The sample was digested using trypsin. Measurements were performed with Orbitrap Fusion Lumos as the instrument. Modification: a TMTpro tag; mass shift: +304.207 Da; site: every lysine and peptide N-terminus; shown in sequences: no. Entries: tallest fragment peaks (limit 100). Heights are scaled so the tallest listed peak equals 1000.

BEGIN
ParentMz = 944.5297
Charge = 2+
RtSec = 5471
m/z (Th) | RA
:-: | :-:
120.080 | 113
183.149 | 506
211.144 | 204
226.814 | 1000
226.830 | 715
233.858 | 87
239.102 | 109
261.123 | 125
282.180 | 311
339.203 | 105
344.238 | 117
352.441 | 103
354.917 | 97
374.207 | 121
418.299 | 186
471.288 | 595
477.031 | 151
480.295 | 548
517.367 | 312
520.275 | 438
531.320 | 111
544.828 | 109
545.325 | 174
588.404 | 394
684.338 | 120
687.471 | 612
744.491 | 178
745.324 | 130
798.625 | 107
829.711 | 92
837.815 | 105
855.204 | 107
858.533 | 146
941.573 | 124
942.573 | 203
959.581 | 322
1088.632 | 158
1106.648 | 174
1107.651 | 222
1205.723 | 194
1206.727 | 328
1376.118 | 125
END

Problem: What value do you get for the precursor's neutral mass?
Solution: 1887.045 Da. Working: subtract the proton mass 1.00728 from the m/z, then multiply by 2.

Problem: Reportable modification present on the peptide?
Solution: No modification to report.

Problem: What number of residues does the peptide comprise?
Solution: 15 residues in total.

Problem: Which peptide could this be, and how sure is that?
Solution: {"LVAVGNTFVYPIAGY": "99%"}

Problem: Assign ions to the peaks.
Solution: 120.080 is imm(F), 239.102 is y2, 282.180 is internal-PIA, 339.203 is internal-PIAG, 374.207 is internal-YPI, 418.299 is b1, 517.367 is b2, 520.275 is y5, 588.404 is b3, 687.471 is b4, 744.491 is b5, 858.533 is b6, 941.573 is b7-H2O, 959.581 is b7, 1088.632 is b8-H2O, 1106.648 is b8, 1107.651 is b8 13C, 1205.723 is b9

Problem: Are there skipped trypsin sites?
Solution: No.

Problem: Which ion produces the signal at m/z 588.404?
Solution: m/z 588.404 is due to b3, that is, the first 3 residues (LVA), charge 1+.

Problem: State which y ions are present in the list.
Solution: y2 and y5.

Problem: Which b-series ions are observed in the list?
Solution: b1, b2, b3, b4, b5, b6, b7, b8 and b9.